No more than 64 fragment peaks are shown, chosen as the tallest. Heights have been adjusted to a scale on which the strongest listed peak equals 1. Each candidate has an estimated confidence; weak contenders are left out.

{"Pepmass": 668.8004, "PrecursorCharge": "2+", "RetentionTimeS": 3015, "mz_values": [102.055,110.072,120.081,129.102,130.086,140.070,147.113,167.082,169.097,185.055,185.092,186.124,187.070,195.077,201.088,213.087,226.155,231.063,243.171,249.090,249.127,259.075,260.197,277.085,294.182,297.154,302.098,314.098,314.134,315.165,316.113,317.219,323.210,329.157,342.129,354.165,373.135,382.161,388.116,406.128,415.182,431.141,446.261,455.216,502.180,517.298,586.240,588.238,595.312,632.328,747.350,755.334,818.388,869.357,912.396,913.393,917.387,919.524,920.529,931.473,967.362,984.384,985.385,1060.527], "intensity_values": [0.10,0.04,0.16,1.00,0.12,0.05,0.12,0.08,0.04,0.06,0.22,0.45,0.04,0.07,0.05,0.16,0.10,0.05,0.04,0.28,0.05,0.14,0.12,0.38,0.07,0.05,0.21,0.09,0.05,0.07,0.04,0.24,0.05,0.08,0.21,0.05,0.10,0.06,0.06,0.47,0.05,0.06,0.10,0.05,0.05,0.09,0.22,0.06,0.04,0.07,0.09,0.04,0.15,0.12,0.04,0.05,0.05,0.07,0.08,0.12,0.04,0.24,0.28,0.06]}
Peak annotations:
260.197: y2
317.219: y3
446.261: y4
517.298: y5
632.328: y6
747.350: y7
818.388: y8
931.473: y9
277.085: b2
406.128: b3
243.171: y2-NH3
213.087: b2-CH4SO
259.075: b2-H2O
342.129: b3-CH4SO
388.116: b3-H2O
455.216: b4-CH4SO
249.090: a2
297.154: int EGK-H2O
302.098: int ADD
315.165: int EGK
316.113: int DAE
373.135: int ADDA
415.182: int LADD
431.141: int DDAE
102.055: imm(E)
Proposed sequence: M[+15.9949]EELADDAEGKI 99%
Calculated monoisotopic mass: 1335.5864 Da
Precursor mass error: -0.1 ppm
Matched intensity: 43%
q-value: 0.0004
Protein match: Metal-binding protein (FQA18_15175, A0A558G7V1)
Order not fixed by the main ion series: M1-E2, K11-I12

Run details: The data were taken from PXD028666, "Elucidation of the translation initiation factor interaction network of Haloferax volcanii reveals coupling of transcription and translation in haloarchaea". The sample material stems from Haloferax volcanii. The study maps the protein-protein interaction network of archaeal translation initiation factors and RNA polymerase subunits in Haloferax volcanii. N-terminally His6-tagged baits were overproduced in deletion or wild-type strains, affinity isolated under high salt, and co-isolated proteins identified by LC-MS/MS, with DHFR-overproducing and empty-vector strains as negative controls, in three biological replicates. Conditions of this sample: material: cytoplasmic extract, nickel affinity eluate; extract: His6-tag co-affinity isolation, tryptic digest. Proteins were digested with trypsin. The spectra come from LTQ Orbitrap Velos, and fragmentation was by HCD.